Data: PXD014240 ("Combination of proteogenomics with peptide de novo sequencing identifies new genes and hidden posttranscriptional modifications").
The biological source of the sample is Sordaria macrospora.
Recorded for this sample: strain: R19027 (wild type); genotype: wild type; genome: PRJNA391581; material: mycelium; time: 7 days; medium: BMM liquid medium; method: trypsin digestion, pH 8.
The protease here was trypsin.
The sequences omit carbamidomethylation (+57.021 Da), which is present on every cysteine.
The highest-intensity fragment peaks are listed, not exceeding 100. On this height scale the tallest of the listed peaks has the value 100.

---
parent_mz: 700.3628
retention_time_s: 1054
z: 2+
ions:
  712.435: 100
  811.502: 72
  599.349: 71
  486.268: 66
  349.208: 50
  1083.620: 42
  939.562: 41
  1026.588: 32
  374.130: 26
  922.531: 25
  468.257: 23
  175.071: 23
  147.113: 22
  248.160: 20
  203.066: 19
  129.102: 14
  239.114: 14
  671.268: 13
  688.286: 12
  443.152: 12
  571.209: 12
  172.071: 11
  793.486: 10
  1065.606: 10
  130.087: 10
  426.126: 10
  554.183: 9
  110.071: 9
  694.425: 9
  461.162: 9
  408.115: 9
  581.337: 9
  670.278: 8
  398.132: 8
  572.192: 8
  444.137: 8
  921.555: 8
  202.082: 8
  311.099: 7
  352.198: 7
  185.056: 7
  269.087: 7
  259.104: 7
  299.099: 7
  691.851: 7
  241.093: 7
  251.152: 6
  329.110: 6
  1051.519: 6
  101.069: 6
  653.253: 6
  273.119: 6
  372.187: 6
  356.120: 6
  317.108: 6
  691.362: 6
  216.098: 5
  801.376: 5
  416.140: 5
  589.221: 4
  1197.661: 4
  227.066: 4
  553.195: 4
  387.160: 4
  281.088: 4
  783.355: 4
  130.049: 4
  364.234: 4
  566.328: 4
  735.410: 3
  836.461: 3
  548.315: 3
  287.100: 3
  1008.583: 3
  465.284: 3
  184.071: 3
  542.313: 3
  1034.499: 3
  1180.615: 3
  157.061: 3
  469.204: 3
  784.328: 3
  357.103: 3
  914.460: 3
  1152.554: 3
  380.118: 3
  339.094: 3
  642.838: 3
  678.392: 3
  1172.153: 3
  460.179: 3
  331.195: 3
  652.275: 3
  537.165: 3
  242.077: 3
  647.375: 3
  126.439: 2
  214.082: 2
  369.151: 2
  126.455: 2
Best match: DSNGSQVILHTTK (very strong)
Chemical formula: C58H98N18O22 | Calculated monoisotopic mass: 1398.7103 Da | Intensity explained: 87% | Bond coverage: 11 of 12 | Precursor neutral mass: 1398.711 Da | Order not fixed by the main ion series: D1-S2
Fragment ions:
imm(Q)	101.07
imm(H)	110.07
y1-H2O	129.10
y1-NH3	130.09
y1	147.11
int(NG)	172.07
a2	175.07
int(SN-H2O)	184.07
b2-H2O	185.06
int(SN)	202.08
b2	203.07
int(SQ)	216.10
int(HT)	239.11
int(SNG-H2O)	241.09
y2	248.16
int(LH)	251.15
int(SNG)	259.10
int(GSQ)	273.12
b3-H2O	299.10
b3	317.11
y3-H2O	331.20
y3	349.21
int(LHT)	352.20
b4-H2O	356.12
b4-NH3	357.10
int(ILH)	364.23
int(GSQV)	372.19
b4	374.13
int(NGSQ)	387.16
b5-H2O	443.15
b5-NH3	444.14
b5	461.16
int(ILHT)	465.28
y4-H2O	468.26
y4	486.27
y10^2+	542.31
b6-H2O	571.21
b6-NH3	572.19
y5-H2O	581.34
b6	589.22
y5	599.35
b7-H2O	670.28
b7-NH3	671.27
b7	688.29
prec-H2O^2+	691.36
prec-NH3^2+	691.85
y6-H2O	694.43
y6	712.44
b8-H2O	783.36
y7-H2O	793.49
b8	801.38
y7	811.50
b9	914.46
y8-H2O	921.56
y8-NH3	922.53
y8	939.56
y9-H2O	1008.58
y9	1026.59
b10-NH3	1034.50
b10	1051.52
y10-H2O	1065.61
y10	1083.62
b11	1152.55
y11	1197.66